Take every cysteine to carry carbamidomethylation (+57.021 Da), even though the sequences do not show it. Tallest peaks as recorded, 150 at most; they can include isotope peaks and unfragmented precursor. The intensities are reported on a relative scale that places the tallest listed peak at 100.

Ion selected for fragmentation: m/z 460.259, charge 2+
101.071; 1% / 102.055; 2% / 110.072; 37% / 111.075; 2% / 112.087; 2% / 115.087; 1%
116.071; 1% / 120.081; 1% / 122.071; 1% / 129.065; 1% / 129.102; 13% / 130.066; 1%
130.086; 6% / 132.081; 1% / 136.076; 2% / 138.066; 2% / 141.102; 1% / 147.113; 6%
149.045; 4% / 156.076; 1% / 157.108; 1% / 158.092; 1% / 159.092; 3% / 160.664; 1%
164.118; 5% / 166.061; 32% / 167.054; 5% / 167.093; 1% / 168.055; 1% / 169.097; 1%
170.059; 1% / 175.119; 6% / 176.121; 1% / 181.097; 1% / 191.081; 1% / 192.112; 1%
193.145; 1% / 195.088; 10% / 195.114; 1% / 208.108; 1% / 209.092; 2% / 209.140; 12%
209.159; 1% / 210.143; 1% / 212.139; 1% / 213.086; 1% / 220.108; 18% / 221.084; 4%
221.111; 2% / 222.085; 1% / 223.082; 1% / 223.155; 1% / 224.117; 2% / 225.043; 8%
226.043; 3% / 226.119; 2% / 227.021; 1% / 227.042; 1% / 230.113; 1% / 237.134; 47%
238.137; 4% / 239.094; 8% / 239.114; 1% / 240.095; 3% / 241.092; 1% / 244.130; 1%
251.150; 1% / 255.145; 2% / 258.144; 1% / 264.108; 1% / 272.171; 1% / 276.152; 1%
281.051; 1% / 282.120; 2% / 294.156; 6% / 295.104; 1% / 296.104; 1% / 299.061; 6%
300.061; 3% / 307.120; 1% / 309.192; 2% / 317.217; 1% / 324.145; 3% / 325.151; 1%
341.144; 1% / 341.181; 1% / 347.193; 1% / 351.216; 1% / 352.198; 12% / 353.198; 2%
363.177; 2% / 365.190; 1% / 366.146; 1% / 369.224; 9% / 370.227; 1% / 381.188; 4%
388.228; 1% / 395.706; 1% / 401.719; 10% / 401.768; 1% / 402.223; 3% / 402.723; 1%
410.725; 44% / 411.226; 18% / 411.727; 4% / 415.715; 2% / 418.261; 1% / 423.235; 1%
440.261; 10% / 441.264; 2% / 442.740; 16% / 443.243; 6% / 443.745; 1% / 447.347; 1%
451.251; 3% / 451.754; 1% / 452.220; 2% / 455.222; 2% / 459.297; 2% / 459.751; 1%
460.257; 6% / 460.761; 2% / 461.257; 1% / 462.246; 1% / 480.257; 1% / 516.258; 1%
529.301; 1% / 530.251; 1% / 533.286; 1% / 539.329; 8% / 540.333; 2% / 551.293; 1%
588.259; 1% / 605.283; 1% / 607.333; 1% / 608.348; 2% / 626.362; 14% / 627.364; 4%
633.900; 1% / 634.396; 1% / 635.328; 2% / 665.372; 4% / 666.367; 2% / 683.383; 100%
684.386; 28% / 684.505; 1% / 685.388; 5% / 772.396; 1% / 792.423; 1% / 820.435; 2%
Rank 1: VHGSVAPPR
Assignment confidence: confident, 99%
PTMs: none
Formula: C40H66N14O11
Measured neutral mass: 918.503 Da
Ions assigned: 110.072 [Imm-H] | 111.075 [Imm-H iso1] | 112.087 [Imm-R-NH3] | 141.102 [internal AP-CO] | 157.108 [y1-H2O] | 158.092 [y1-NH3] | 167.093 [internal HG-CO] | 169.097 [internal AP] | 175.119 [y1] | 176.121 [y1 iso1] | 195.088 [internal HG] | 195.114 [internal PP] | 209.140 [a2] | 210.143 [a2 iso1] | 226.119 [internal GSV-H2O] | 237.134 [b2] | 238.137 [b2 iso1] | 244.130 [internal GSV] | 255.145 [y2-NH3] | 258.144 [internal SVA] | 264.108 [internal HGS-H2O] | 272.171 [y2] | 276.152 [b6++] | 282.120 [internal HGS] | 294.156 [b3] | 351.216 [y3-H2O] | 352.198 [y3-NH3] | 353.198 [y3-NH3 iso1] | 363.177 [b4-H2O] | 369.224 [y3] | 370.227 [y3 iso1] | 381.188 [b4] | 401.719 [y8-H2O++] | 402.223 [y8-H2O++ iso1] | 402.723 [y8-H2O++ iso2] | 410.725 [y8++] | 411.226 [y8++ iso1] | 411.727 [y8++ iso2] | 423.235 [y4-NH3] | 440.261 [y4] | 441.264 [y4 iso1] | 451.251 [precursor-H2O++] | 451.754 [precursor-H2O++ iso1] | 460.257 [precursor++] | 460.761 [precursor++ iso1] | 462.246 [b5-H2O] | 480.257 [b5] | 533.286 [b6-H2O] | 539.329 [y5] | 540.333 [y5 iso1] | 551.293 [b6] | 608.348 [y6-H2O] | 626.362 [y6] | 627.364 [y6 iso1] | 665.372 [y7-H2O] | 683.383 [y7] | 684.386 [y7 iso1] | 685.388 [y7 iso2] | 820.435 [y8]

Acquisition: Derived from Homo sapiens. Sample details: material: ejaculated spermatozoa. Proteolytic enzyme: trypsin. Fragmentation technique: HCD.